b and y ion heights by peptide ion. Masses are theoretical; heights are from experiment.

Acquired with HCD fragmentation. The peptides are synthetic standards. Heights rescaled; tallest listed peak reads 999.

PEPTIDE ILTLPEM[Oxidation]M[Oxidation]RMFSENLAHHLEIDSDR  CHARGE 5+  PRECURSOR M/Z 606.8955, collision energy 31
[175.119, 558] y_1
[227.175, 957] b_2
[328.223, 216] b_3
[377.178, 500] y_3
[492.205, 269] y_4
[492.741, 538] y_8^2
[561.270, 413] y_9^2
[596.789, 158] y_10^2
[605.289, 428] y_5
[638.632, 86] y_16^3
[653.331, 264] y_11^2
[710.352, 286] y_12^2
[734.332, 434] y_6
[766.380, 127] b_19^3
[774.874, 90] y_13^2
[788.689, 211] y_19^3
[818.390, 127] y_14^2
[831.703, 230] y_20^3
[847.416, 607] y_7
[864.054, 999] y_21^3
[984.474, 433] y_8

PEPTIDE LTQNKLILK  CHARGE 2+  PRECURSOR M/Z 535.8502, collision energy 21
[147.113, 604] y_1
[215.139, 510] b_2
[260.197, 556] y_2
[373.281, 117] y_3
[428.784, 695] y_7^2
[479.308, 999] y_8^2
[486.365, 104] y_4
[614.460, 66] y_5
[698.420, 194] b_6
[728.503, 382] y_6
[811.504, 725] b_7
[856.561, 731] y_7
[924.588, 669] b_8
[957.609, 81] y_8

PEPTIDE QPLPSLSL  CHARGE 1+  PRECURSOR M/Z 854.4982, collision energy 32
[132.102, 6] y_1
[219.134, 91] y_2
[226.119, 143] b_2
[332.218, 93] y_3
[339.203, 580] b_3
[436.255, 31] b_4
[516.303, 999] y_5
[523.287, 23] b_5
[629.387, 187] y_6
[636.372, 43] b_6
[723.404, 128] b_7
[726.440, 36] y_7

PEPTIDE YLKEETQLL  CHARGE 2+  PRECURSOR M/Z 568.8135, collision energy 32
[132.102, 534] y_1
[245.186, 644] y_2
[277.155, 310] b_2
[382.695, 97] b_6^2
[405.250, 59] b_3
[446.724, 226] b_7^2
[503.266, 48] b_8^2
[534.292, 186] b_4
[663.335, 276] b_5
[732.377, 27] y_6
[764.383, 324] b_6
[860.472, 404] y_7
[892.441, 999] b_7
[973.556, 67] y_8
[1005.525, 176] b_8